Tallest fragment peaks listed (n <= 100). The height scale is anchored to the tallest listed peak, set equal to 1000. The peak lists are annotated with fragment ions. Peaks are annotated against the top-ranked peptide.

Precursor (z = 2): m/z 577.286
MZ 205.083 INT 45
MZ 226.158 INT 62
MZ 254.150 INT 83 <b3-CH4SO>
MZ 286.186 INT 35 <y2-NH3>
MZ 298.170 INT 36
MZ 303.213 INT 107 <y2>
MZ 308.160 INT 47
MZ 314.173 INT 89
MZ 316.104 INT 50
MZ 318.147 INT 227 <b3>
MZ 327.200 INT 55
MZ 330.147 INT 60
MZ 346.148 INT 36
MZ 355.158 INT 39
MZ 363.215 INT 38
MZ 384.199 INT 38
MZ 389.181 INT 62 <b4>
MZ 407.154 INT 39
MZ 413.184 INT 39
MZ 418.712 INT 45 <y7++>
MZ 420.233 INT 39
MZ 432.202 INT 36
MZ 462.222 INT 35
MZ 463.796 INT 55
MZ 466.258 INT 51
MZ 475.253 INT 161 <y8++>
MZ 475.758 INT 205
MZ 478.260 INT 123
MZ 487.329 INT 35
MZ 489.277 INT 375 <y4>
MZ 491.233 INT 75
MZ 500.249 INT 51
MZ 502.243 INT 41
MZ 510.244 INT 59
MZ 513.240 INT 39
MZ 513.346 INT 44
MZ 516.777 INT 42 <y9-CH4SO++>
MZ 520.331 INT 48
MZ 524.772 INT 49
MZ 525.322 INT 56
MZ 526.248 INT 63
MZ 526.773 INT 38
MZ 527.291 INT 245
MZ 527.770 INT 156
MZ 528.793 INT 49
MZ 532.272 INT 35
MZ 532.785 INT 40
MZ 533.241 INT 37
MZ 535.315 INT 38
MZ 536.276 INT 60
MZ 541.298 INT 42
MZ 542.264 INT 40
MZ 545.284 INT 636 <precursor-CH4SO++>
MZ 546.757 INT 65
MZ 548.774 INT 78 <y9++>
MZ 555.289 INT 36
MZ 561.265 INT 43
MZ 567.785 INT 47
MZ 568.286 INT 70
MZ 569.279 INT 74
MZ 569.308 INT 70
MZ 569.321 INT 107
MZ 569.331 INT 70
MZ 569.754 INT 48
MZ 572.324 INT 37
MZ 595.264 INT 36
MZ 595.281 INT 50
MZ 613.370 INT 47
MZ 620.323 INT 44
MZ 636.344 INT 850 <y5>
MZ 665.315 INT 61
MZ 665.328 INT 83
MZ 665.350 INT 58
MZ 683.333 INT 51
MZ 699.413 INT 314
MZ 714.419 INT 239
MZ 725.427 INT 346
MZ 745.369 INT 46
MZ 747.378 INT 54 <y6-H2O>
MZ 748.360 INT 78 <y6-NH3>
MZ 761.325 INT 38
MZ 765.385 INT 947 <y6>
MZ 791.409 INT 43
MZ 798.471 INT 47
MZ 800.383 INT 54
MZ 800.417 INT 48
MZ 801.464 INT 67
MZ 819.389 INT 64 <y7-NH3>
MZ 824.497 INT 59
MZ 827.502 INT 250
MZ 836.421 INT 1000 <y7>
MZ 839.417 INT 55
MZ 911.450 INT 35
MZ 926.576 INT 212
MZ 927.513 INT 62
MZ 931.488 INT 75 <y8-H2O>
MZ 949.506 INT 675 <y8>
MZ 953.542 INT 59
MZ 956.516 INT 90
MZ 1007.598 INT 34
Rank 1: GM[Oxidation]LAEFGEKR - 99%
Cleavages seen: 7 of 9; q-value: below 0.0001; Order not fixed by the main ion series: G7-E8, K9-R10

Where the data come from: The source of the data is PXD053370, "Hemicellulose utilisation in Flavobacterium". The sample material stems from Flavobacterium sp. F52. Whole-cell proteomics of Flavobacterium strains grown on xyloglucan versus glucose as sole carbon source to identify the machinery for xyloglucan utilisation. Triplicate cultures were compared by label-free quantification, revealing an induced polysaccharide utilisation locus (XyGUL). Recorded for this sample: material: whole cells; medium: minimal A medium with glucose. The digestion used trypsin. MS used: Orbitrap Fusion.